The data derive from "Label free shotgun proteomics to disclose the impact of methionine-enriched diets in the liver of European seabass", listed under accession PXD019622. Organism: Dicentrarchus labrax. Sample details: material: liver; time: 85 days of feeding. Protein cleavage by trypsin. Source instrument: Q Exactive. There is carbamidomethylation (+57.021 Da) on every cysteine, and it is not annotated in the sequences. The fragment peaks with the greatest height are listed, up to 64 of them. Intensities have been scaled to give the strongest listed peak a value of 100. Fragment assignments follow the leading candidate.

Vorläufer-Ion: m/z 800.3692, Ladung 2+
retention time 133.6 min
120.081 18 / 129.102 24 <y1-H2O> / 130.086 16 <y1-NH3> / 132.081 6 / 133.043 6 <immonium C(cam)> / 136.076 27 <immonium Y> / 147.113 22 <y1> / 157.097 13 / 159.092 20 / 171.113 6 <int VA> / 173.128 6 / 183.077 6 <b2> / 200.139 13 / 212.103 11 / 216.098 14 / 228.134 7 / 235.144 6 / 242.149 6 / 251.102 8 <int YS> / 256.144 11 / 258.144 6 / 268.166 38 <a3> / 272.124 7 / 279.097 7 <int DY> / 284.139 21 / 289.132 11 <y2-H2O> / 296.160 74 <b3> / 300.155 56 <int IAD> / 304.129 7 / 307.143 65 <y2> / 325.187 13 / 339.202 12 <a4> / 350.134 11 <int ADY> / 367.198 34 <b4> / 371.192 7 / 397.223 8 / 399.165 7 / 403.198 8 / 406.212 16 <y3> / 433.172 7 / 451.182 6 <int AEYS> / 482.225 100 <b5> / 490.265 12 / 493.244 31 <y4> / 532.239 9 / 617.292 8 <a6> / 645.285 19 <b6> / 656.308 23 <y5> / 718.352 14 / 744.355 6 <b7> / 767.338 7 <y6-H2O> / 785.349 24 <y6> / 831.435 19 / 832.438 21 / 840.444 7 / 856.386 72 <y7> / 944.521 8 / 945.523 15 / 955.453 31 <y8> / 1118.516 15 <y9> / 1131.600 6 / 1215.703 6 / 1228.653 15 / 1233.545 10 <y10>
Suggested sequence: [Gln->pyro-Glu]-QAIADYVAEYSVCK [99%]
Modified residues: cyclisation to pyroglutamate on the N-terminus | Calculated mass: 1598.7287 Da | Intensity explained: 69% | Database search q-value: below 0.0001 | Residues the ladder does not order: Q1-A2
Probably mixed in: VGVDPWIIAADQWK (2+), giving b2 157.097, b4 371.192, y6 718.352, y7 831.435, y8 944.521